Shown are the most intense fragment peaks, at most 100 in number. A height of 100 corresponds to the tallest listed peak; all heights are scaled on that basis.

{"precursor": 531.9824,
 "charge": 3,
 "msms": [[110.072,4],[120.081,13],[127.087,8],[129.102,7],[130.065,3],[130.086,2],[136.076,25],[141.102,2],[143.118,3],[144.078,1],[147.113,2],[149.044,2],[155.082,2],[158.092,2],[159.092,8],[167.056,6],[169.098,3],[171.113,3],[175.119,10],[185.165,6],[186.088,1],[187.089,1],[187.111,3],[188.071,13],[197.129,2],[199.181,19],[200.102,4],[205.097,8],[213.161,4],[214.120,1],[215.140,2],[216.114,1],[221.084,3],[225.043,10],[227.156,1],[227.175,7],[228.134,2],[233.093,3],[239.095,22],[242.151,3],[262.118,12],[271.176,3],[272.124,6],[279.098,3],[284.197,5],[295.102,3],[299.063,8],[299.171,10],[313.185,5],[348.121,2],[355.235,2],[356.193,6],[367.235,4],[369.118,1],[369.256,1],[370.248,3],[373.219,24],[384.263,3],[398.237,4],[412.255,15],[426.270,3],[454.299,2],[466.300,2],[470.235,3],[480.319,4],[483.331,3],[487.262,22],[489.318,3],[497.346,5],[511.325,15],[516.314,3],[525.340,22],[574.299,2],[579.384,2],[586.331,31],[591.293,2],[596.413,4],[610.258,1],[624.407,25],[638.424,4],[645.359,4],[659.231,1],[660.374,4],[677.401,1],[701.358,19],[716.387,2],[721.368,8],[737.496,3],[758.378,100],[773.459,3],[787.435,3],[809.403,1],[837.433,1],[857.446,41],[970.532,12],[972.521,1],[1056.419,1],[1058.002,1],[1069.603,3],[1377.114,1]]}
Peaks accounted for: 175.119 y1 +R; 373.219 y3 +PT; 187.111 y3(2+); 487.262 y4 +N; 586.331 y5 +V; 701.358 y6 +D; 758.378 y7 +G; 857.446 y8 +V; 970.532 y9 +I; 1069.603 y10 +V; 227.175 b2 +LL; 284.197 b3 +G; 355.235 b4 +A; 426.270 b5 +A; 525.340 b6 +V; 624.407 b7 +V; 737.496 b8 +I; 158.092 y1-NH3; 356.193 y3-NH3; 470.235 y4-NH3; 199.181 a2; 497.346 a6; 596.413 a7; 143.118 int. LG-CO; 171.113 int. LG; 185.165 int. VI-CO; 200.102 int. GAA; 213.161 int. VI; 214.120 int. VN; 242.151 int. LGA; 272.124 int. VGD; 299.171 int. GAAV; 313.185 int. LGAA
Likeliest peptide: LLGAAVVIVGDVNPTR
Chance of being right: 0.99
Other contenders: none found
Modifications: none | Elemental formula: C71H124N20O21 | Precursor error: +0.2 ppm | Explained intensity: 59% | Cleavages seen: 13 of 15 | Protein: Glutathione-independent formaldehyde dehydrogenase (fdhA, Q9HTE3) | Location: 208-223 | Protein's organism: Pseudomonas aeruginosa | Observed mass: 1592.925 Da

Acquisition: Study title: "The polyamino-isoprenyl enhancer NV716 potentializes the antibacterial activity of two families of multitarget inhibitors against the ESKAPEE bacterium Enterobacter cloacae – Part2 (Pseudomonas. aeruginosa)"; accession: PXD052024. Source species: Pseudomonas aeruginosa BWHPSA046. Recorded for this sample: strain: PAO1; material: total cell lysate; extract: streptavidin enrichment of desthiobiotin-clicked proteins. The peptides come from proteins digested with trypsin. Instrument for these spectra: Q Exactive Plus. Charge deconvolution was applied to those fragments whose charge was readable.